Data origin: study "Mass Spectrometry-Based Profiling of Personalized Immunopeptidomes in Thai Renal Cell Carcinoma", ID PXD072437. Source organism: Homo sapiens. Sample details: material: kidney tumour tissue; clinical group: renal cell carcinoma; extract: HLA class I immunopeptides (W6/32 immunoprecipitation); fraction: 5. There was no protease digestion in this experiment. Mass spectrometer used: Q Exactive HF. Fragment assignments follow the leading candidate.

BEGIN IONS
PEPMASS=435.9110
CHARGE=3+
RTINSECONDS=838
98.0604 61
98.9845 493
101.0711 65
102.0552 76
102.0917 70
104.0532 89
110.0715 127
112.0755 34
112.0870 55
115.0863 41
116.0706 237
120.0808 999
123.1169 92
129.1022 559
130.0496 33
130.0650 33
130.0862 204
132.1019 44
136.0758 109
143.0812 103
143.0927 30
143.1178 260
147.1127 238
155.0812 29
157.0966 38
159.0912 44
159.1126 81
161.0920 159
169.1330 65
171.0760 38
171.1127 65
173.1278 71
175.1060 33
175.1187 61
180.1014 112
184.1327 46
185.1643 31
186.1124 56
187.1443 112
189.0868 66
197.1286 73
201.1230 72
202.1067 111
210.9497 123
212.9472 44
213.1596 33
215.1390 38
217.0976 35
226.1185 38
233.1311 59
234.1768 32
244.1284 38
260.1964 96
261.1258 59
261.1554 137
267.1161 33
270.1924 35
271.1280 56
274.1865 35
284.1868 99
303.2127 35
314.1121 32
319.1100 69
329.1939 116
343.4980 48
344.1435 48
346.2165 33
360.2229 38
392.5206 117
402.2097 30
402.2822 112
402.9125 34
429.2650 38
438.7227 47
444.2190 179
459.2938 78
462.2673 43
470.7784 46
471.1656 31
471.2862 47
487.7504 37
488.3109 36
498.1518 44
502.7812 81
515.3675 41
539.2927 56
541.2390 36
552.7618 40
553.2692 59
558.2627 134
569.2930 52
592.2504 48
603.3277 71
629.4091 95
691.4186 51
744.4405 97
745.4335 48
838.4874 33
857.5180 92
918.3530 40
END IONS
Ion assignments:
y1-H2O	129.1022
y1	147.1127
y1-NH3	130.0862
a2	161.0920
y3	402.2822
y6	744.4405
y5	629.4091
y7	857.5180
immonium M	104.0532
y8++	502.7812
b2	189.0868
immonium R-NH3	112.0870
y8-CH4SO++	470.7784
y4	515.3675
b2-H2O	171.0760
y7++	429.2650
y2	303.2127
Hits:
#1 STIM[Oxidation]LDNIVRK [0.99]
Modifications: oxidation on M4
Theoretical neutral mass: 1304.7122 Da
Precursor mass error: -0.8 ppm
Explained intensity: 23%
Cleavages seen: 9 of 10
Protein match: Transcription intermediary factor 1-alpha (TRIM24, O15164)
Protein's organism: Homo sapiens
Measured neutral mass: 1304.711 Da